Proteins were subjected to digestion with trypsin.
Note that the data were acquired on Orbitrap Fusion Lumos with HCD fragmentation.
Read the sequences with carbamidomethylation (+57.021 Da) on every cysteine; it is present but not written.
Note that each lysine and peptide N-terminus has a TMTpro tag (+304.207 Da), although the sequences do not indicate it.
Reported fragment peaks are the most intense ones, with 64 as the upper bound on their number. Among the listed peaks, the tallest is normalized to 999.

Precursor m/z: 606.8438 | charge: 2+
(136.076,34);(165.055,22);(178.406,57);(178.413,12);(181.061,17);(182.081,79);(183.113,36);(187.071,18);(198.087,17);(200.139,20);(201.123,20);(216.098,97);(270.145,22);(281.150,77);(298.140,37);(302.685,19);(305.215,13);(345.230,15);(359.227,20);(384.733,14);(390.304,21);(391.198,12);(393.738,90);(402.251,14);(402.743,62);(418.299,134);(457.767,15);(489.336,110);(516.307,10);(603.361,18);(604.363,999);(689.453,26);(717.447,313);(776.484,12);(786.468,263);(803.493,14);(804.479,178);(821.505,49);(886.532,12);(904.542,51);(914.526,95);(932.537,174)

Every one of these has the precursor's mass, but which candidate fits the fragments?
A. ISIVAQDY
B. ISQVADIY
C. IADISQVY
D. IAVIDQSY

Best fit: C

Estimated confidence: 99%
Peaks accounted for:
- 136.08: immonium Y
- 182.08: y1
- 183.11: IS-18 internal
- 187.07: AD internal
- 198.09: SQ-18 internal
- 201.12: IS internal
- 216.10: SQ internal
- 281.15: y2
- 305.22: tag ion
- 390.30: a1
- 391.20: y3-18
- 418.30: b1
- 489.34: b2
- 604.36: b3
- 689.45: a4
- 717.45: b4
- 776.48: a5
- 786.47: b5-18
- 804.48: b5
- 904.54: a6
- 914.53: b6-18
- 932.54: b6